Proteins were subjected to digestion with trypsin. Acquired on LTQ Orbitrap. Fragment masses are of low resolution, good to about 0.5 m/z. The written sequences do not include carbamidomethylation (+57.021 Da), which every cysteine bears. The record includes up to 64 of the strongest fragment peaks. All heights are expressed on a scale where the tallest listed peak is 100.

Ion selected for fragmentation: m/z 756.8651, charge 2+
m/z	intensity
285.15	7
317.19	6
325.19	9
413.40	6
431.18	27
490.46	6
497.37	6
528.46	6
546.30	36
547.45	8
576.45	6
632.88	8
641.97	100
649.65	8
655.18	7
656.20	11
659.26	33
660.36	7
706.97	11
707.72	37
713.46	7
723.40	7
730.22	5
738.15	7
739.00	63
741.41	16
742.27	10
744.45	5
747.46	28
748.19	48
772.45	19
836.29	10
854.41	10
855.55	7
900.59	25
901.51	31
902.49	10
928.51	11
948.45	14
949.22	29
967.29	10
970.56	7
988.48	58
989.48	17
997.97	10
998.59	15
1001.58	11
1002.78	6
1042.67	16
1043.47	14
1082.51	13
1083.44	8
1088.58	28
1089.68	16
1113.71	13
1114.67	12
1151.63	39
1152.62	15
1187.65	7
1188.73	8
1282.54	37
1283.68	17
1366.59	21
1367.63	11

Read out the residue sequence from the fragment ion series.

The precursor appears at m/z 756.8651 with charge 2+; its neutral mass is 1511.716 Da.

y series | from C-terminus | start H2O + H+ (19.018):
y? 431.18: +412.16 = a gap, not read here
y? 546.30: +115.12 = D
y? 659.26: +112.96 = L/I
y? 772.45: +113.19 = L/I
y? 901.51: +129.06 = E
y? 988.48: +86.97 = S
y? 1151.63: +163.15 = Y
y? 1282.54: +130.91 = M
Step from the last y ion to MH+: 230.18 = a gap (could be D + D, or E + T, or M + V, in either order)

Beginning at a proton (1.007), read the b ions from the N-terminus:
b? 741.41: +740.40 = a gap, not read here
b? 854.41: +113.00 = L/I
b? 1082.51: +228.10 = a gap (could be D + L/I, or E + V, or M + P, or N + N, in either order)
b? 1366.59: +284.08 = a gap (could be F + H, or H + M(+15.99), or K/Q + R, in either order)
Subtract the last b ion from the whole peptide (MH+, less water): 128.12 = K/Q

What the steps support is <230.18>MYSELLD<284.08>(K/Q); they leave the rest open. Leu and Ile weigh the same, so both are written L.

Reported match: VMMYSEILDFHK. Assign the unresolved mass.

The gap of 230.18 is VM, calculated 230.109.
The gap of 284.08 is FH, calculated 284.127.
Total: 1511.715 Da calculated, 1511.716 Da from the precursor.

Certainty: very high
Interpreted peaks: 431.18 is y3 | 546.30 is y4 | 547.45 is y4+i | 576.45 is y9^2 | 632.88 is y10-H2O^2 | 641.97 is y10^2 | 659.26 is y5 | 660.36 is y5+i | 707.72 is y11^2 | 723.40 is b6-H2O | 741.41 is b6 | 742.27 is b6+i | 748.19 is p-H2O^2 | 772.45 is y6 | 836.29 is b7-H2O | 854.41 is b7 | 855.55 is b7+i | 901.51 is y7 | 902.49 is y7+i | 970.56 is y8-H2O | 988.48 is y8 | 989.48 is y8+i | 1082.51 is b9 | 1083.44 is b9+i | 1151.63 is y9 | 1152.62 is y9+i | 1282.54 is y10 | 1283.68 is y10+i | 1366.59 is b11 | 1367.63 is b11+i